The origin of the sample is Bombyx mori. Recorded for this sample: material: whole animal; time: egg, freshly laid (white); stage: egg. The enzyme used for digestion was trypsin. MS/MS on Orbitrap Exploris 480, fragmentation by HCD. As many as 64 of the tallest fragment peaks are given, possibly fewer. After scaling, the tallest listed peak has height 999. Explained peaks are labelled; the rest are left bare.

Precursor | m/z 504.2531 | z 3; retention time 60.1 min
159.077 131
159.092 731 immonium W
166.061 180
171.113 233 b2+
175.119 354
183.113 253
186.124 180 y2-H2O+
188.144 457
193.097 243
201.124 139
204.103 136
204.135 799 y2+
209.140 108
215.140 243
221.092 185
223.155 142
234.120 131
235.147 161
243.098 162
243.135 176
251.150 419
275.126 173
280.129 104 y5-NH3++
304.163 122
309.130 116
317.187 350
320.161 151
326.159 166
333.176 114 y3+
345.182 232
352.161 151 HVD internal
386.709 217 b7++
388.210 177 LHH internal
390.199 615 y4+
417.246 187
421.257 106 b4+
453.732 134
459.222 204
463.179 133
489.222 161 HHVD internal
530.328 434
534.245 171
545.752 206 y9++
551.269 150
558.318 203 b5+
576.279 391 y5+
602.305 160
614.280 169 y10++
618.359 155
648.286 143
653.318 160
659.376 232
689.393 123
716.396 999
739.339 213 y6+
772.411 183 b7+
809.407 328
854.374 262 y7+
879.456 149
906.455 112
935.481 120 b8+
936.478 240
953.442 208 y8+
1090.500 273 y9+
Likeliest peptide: GLLHHVDYWGEGK
How sure: 0.99
Next best: none
Calculated monoisotopic mass: 1509.7365 Da
Error: +0.7 ppm
Bond coverage: 10 of 12
Precursor neutral mass: 1509.737 Da
Probably co-isolated: AGYGELIER (2+), giving 175.119 [y1+], 304.163 [y2+], 417.246 [y3+], 530.328 [y4+], 659.376 [y5+], 716.396 [y6+], 879.456 [y7+], 936.478 [y8+]